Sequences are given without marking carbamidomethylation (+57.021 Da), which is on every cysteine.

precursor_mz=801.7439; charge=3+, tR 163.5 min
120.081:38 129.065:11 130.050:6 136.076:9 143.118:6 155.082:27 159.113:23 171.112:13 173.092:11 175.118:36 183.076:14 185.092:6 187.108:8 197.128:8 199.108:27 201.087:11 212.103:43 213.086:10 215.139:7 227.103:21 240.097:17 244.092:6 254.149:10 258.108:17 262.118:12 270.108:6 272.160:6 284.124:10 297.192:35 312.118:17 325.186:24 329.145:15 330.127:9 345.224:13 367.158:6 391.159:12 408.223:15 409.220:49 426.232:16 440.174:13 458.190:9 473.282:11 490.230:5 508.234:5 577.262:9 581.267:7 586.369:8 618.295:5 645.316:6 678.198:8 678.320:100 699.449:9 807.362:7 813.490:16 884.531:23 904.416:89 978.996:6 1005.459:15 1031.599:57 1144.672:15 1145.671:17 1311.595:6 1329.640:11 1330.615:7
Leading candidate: SVFNELGLTLPGGLTPEPGDYAR
Match confidence: 90%
Other candidates: none close
PTMs: none
Elemental formula: C108H167N27O35
Theoretical neutral mass: 2402.2118 Da
Error: -0.8 ppm
Cleavages seen: 10 of 22
Source protein: Ribonuclease R (rnr, B4F273)
Position in protein: 499-521
Order not fixed by the main ion series: S1-V2, F3-E5, L6-L10, P11-L14, G19-D20, Y21-A22
Annotation: 120.081: immonium F | 136.076: immonium Y | 159.113: a2 | 175.118: y1 | 187.108: b2 | 212.103: PGG internal | 254.149: GLT-H2O internal | 270.108: PGD internal | 272.160: GLT internal | 284.124: EPG internal | 325.186: LPGG internal | 391.159: FNE internal | 409.220: y3 | 426.232: PGGLT internal | 490.230: VFNE internal | 577.262: b5 | 581.267: y5 | 678.320: y6 | 807.362: y7 | 904.416: y8 | 1005.459: y9 | 1329.640: y13
Apparently also in the isolation window: EAEQIFANLLQGLR [z=2] - 201.087: b2 | 330.127: b3 | 345.224: y3 | 458.190: b4 | 473.282: y4 | 586.369: y5 | 699.449: y6 | 813.490: y7 | 884.531: y8 | 1031.599: y9

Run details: The study's record names Candida albicans and Proteus mirabilis HI4320. The peptides result from digestion with trypsin. Instrument | Q Exactive HF.